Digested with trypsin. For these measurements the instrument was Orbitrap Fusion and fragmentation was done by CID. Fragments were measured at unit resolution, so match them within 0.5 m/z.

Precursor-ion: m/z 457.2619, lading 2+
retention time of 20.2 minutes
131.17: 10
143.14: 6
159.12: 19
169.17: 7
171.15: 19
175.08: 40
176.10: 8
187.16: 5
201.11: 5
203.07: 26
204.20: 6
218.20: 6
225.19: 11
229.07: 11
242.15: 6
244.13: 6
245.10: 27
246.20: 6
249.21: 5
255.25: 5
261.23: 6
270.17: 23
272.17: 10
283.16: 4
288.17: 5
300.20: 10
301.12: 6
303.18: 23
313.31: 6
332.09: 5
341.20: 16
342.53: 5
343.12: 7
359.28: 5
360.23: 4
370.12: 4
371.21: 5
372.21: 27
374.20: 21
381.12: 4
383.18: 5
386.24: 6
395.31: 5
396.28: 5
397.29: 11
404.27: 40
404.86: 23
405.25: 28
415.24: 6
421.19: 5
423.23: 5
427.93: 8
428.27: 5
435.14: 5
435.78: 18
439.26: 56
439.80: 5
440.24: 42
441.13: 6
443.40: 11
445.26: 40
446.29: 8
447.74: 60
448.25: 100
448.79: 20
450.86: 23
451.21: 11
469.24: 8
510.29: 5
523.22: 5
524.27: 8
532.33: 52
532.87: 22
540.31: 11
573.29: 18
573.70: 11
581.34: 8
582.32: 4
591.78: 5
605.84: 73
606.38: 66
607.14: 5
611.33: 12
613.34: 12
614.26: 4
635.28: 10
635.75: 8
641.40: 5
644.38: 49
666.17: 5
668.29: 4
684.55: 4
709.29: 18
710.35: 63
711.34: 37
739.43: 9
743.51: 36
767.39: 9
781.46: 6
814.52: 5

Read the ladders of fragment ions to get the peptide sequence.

The precursor, m/z 457.2619 with charge state 2+, has neutral mass 912.509 Da.

y-ion series, C-terminus onward, starting at 19.018 (water plus a proton):
y1 175.08: +156.06 = R
y2 246.20: +71.12 = A
y3 303.18: +56.98 = G
y4 374.20: +71.02 = A
y5 445.26: +71.06 = A
y6 573.29: +128.03 = K/Q
y7 644.38: +71.09 = A
y8 743.51: +99.13 = V
y9 814.52: +71.01 = A
Difference between MH+ and the last y ion: 99.00 = V

In the b series, reading runs from the N-terminus and begins at a proton (1.007):
b2 171.15: +170.14 = perhaps A + V, or G + L/I (order unknown)
b3 270.17: +99.02 = V
b4 341.20: +71.03 = A
b5 469.24: +128.04 = K/Q
b6 540.31: +71.07 = A
b7 611.33: +71.02 = A
b8 668.29: +56.96 = G
b9 739.43: +71.14 = A
MH+ minus water minus the last b ion: 156.08 = R

The peptide matched here is VAVAQAAGAR; its mass is calculated as 912.514 Da. The steps do not tell K from Q, so the letters chosen there are not shown by the ladders.

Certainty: 99%
What each peak is: 143.14: a2 | 171.15: b2 | 175.08: y1 | 242.15: a3 | 246.20: y2 | 270.17: b3 | 303.18: y3 | 313.31: a4 | 341.20: b4 | 372.21: y8(2+) | 374.20: y4 | 428.27: y5-NH3 | 445.26: y5 | 446.29: y5 isotope | 448.25: parent-H2O(2+) | 451.21: b5-H2O | 469.24: b5 | 523.22: b6-NH3 | 540.31: b6 | 573.29: y6 | 611.33: b7 | 644.38: y7 | 668.29: b8 | 739.43: b9 | 743.51: y8 | 814.52: y9